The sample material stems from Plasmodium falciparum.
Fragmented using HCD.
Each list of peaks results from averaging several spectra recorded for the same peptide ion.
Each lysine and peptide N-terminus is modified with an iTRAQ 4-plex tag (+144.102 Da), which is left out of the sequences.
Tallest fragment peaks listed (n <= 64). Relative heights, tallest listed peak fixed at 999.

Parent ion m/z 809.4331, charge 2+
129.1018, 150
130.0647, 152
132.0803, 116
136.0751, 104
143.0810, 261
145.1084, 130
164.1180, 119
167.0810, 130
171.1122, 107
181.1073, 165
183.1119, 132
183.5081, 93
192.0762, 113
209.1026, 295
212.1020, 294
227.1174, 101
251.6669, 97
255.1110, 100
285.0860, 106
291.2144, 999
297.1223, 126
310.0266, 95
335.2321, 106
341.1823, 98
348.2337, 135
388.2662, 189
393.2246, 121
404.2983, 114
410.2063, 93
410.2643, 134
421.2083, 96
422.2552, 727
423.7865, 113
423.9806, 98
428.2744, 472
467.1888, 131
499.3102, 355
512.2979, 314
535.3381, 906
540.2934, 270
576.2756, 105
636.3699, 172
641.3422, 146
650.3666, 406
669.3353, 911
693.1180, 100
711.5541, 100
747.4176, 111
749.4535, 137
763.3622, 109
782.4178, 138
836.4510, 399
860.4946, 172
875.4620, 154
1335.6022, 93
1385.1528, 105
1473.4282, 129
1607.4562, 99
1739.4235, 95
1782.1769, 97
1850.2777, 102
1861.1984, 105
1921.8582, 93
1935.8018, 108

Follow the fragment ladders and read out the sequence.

The precursor m/z of 809.4331 at charge 2+ translates to a neutral mass of 1616.852 Da.

The y ions, taken from the C-terminus, build up from water plus a proton (19.018):
y1 291.2144: +272.1966 = K(+144.10)
y2 422.2552: +131.0408 = M
y3 535.3381: +113.0829 = L/I
y4 650.3666: +115.0285 = D
y5 836.4510: +186.0844 = W
MH+ minus the last y ion: 781.41 = an unresolved gap

Stepping through the b ions from the N-terminus, beginning from a proton (1.007):
b2 393.2246: +392.2173 = possibly F + T, after taking off the terminal +144.10
b3 540.2934: +147.0688 = F
b4 669.3353: +129.0419 = E
b5 782.4178: +113.0825 = L/I

Partial sequence: {392.2173}FELWDLMK. Leu and Ile weigh the same, so both are written L.

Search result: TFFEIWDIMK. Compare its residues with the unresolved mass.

392.2173 = (itraq4)-TF (calculated 392.218)
Whole peptide: calculated 1616.852 Da, measured 1616.852.

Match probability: 99%
What each peak is: 291.2144 y(1), 669.3353 b(4), 535.3381 y(3), 422.2552 y(2), 650.3666 y(4), 836.4510 y(5), 512.2979 a(3), 540.2934 b(3), 641.3422 a(4), 782.4178 b(5), 145.1084 whole tag, 393.2246 b(2), 576.2756 int(FEIW)